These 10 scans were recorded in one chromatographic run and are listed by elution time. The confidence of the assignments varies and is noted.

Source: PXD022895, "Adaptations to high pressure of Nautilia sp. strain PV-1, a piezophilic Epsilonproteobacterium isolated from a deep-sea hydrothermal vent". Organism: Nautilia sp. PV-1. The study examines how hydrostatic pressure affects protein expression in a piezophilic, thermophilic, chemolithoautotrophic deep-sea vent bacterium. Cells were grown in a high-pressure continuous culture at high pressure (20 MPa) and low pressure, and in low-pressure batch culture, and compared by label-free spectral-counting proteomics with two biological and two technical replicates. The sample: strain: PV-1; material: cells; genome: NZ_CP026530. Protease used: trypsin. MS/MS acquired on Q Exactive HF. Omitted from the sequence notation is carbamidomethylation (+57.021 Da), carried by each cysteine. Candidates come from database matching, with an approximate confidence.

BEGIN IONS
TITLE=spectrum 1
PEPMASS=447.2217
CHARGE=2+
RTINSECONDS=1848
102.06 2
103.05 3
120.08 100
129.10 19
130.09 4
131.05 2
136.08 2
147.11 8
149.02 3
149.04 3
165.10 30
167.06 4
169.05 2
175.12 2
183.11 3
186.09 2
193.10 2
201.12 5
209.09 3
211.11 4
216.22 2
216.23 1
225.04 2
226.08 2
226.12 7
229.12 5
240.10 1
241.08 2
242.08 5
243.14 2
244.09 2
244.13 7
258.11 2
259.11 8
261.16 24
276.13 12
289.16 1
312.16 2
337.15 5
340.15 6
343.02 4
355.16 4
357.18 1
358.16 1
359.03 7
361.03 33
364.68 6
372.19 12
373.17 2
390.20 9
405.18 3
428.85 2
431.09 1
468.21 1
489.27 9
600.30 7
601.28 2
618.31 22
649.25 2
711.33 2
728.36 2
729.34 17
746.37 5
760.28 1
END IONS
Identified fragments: 120.08 [immonium F] | 261.16 [y2] | 618.31 [y5] | 129.10 [y1-H2O] | 729.34 [y6-NH3] | 276.13 [b2] | 372.19 [y3-H2O] | 489.27 [y4] | 390.20 [y3] | 259.11 [b2-NH3] | 147.11 [y1] | 600.30 [y5-H2O] | 244.13 [y2-NH3] | 340.15 [internal EVE-H2O] | 364.68 [y6-H2O^2] | 229.12 [internal EV] | 746.37 [y6] | 201.12 [internal EV-CO] | 130.09 [y1-NH3] | 211.11 [internal EV-H2O] | 405.18 [b3] | 728.36 [y6-H2O] | 244.09 [internal EN] | 102.06 [immonium E] | 258.11 [internal QE] | 226.08 [internal EN-H2O] | 373.17 [y3-NH3] | 601.28 [y5-NH3] | 243.14 [y2-H2O] | 240.10 [internal QE-H2O] | 358.16 [internal EVE] | 357.18 [internal QEV]
Likeliest peptide: FQEVENK
Match probability: 0.98
Alternative assignments: nothing close

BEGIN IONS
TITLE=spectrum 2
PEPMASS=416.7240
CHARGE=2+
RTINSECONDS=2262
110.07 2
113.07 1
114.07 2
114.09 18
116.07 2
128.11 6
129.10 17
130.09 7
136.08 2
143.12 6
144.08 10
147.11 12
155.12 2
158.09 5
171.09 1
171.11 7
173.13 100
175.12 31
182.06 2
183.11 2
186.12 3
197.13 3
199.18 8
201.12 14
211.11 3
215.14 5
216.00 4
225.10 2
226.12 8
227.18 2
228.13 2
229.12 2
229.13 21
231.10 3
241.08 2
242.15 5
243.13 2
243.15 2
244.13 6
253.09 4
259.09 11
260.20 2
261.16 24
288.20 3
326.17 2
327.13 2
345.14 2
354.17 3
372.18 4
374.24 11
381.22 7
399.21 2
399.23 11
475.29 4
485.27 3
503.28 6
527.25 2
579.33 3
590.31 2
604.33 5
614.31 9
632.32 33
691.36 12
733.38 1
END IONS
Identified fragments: 261.16 [y2] | 129.10 [y1-H2O] | 147.11 [y1] | 374.24 [y3] | 130.09 [y1-NH3] | 503.28 [y4] | 244.13 [y2-NH3] | 215.14 [a2] | 485.27 [y4-H2O] | 590.31 [y5] | 243.15 [y2-H2O] | 243.13 [b2]
Likeliest peptide: LESELNK
Match probability: 0.70
Alternative assignments: LESEINK (confidence 0.15)
I/L variants: identical fragment masses.

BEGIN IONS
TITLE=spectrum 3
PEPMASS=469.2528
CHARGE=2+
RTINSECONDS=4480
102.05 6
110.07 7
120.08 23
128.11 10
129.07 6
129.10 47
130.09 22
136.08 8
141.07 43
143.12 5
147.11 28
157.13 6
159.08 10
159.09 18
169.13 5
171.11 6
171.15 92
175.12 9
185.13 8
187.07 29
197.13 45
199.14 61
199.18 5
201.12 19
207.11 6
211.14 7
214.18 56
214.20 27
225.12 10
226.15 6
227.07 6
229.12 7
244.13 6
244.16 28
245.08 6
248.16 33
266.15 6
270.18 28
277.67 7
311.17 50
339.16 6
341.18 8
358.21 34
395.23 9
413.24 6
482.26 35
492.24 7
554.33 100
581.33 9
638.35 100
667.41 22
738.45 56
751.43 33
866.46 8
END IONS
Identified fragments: 638.35 [y6] | 129.10 [y1-H2O] | 482.26 [y4] | 751.43 [y7] | 248.16 [y2] | 187.07 [b2] | 147.11 [y1] | 270.18 [internal LGV] | 120.08 [immonium F] | 130.09 [y1-NH3] | 159.08 [a2] | 395.23 [y3] | 581.33 [y5] | 866.46 [y8] | 244.13 [internal GVS] | 339.16 [b4-H2O]
Likeliest peptide: ADLGVSFTK
Match probability: 0.99
Alternative assignments: nothing close

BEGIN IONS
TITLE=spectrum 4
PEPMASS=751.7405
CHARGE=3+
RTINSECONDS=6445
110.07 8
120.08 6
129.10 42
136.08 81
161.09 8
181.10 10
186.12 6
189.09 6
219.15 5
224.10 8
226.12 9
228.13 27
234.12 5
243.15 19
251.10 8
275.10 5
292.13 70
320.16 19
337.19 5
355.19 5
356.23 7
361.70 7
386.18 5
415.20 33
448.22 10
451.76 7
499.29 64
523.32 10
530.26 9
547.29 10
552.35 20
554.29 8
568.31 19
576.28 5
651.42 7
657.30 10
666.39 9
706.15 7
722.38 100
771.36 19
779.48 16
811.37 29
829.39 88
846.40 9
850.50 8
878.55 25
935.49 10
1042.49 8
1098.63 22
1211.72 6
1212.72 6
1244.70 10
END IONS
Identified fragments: none
Likeliest peptide: unknown

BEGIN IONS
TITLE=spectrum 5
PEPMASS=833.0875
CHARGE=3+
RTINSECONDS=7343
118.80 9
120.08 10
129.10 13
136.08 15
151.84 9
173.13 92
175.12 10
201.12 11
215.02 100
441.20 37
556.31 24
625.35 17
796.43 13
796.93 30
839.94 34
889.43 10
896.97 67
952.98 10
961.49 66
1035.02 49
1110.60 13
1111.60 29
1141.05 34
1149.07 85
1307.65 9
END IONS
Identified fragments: 173.13 [a2] | 1149.07 [y20^2] | 896.97 [y15^2] | 961.49 [y16^2] | 1035.02 [y17^2] | 839.94 [y14^2] | 625.35 [y10^2] | 136.08 [immonium Y] | 796.43 [y13^2] | 201.12 [b2] | 175.12 [y1] | 120.08 [immonium F] | 952.98 [y16-NH3^2]
Likeliest peptide: SIGGNFENSLNDVYVSQTQIRR
Match probability: 0.90
Alternative assignments: nothing close

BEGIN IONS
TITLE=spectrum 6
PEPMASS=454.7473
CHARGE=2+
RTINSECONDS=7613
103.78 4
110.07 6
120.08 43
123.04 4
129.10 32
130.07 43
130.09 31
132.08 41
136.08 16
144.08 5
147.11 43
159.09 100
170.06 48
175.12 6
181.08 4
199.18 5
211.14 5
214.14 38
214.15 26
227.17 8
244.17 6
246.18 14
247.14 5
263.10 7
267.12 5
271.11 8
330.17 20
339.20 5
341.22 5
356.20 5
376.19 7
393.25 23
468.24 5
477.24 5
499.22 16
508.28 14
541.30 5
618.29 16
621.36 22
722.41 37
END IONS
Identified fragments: 159.09 [immonium W] | 147.11 [y1] | 120.08 [immonium F] | 722.41 [y6] | 129.10 [y1-H2O] | 130.09 [y1-NH3] | 393.25 [y3] | 621.36 [y5] | 330.17 [internal TLD] | 508.28 [y4] | 246.18 [y2] | 376.19 [internal LDF] | 263.10 [internal DF] | 247.14 [internal FV] | 477.24 [internal TLDF]
Likeliest peptide: WTLDFVK
Match probability: 0.98
Alternative assignments: nothing close

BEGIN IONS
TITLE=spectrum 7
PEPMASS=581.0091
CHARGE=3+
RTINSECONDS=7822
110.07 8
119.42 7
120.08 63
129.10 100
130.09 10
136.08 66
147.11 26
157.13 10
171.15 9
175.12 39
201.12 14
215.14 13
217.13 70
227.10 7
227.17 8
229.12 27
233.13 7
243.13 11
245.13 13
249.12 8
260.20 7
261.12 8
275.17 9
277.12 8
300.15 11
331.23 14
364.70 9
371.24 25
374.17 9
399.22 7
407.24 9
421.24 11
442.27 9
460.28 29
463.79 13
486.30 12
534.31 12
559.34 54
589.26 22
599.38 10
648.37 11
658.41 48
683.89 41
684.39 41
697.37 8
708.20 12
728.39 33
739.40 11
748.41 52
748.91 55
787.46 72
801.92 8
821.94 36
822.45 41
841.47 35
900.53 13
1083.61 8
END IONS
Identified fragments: none
Likeliest peptide: not identified

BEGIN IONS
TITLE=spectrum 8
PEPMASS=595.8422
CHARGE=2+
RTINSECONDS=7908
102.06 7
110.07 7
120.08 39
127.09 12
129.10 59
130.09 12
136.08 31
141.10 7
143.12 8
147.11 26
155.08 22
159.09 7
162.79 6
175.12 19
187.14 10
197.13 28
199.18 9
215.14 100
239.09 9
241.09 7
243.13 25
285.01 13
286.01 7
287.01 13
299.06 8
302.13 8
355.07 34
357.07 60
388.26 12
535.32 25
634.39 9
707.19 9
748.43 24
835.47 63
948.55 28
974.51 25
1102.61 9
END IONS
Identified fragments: 215.14 [a2] | 835.47 [y8] | 129.10 [y1-H2O] | 120.08 [immonium F] | 948.55 [y9] | 147.11 [y1] | 243.13 [b2] | 535.32 [y5] | 748.43 [y7] | 130.09 [y1-NH3] | 388.26 [y4] | 634.39 [y6] | 102.06 [a1]
Likeliest peptide: EIISNVFGALK
Match probability: 0.99
Alternative assignments: nothing close

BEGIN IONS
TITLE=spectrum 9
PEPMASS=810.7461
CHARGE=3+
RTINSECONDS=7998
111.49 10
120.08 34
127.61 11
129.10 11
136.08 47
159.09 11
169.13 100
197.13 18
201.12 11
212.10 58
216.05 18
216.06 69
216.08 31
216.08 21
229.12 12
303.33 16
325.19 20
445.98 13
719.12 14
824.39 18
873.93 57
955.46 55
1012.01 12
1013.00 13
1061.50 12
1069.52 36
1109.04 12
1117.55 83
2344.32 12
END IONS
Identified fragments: none
Likeliest peptide: unknown

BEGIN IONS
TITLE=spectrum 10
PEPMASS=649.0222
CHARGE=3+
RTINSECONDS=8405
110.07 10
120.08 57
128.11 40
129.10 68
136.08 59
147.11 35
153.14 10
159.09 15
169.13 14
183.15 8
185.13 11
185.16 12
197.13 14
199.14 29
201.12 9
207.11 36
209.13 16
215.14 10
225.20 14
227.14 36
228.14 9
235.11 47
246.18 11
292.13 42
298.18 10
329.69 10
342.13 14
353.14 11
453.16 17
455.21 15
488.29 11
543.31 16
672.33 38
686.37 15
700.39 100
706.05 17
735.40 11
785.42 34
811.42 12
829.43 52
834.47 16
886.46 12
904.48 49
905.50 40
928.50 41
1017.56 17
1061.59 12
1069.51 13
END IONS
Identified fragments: 700.39 [y6] | 129.10 [y1-H2O] | 120.08 [immonium F] | 829.43 [y7] | 904.48 [b8] | 928.50 [y8] | 147.11 [y1] | 1017.56 [b9] | 455.21 [internal VEPE] | 686.37 [b6] | 342.13 [internal PED] | 197.13 [b2-H2O] | 811.42 [y7-H2O] | 886.46 [b8-H2O] | 735.40 [y13-H2O^2] | 246.18 [y2] | 215.14 [b2]
Likeliest peptide: LTKDDIFALVEPEDLVK
Match probability: 0.99
Alternative assignments: nothing close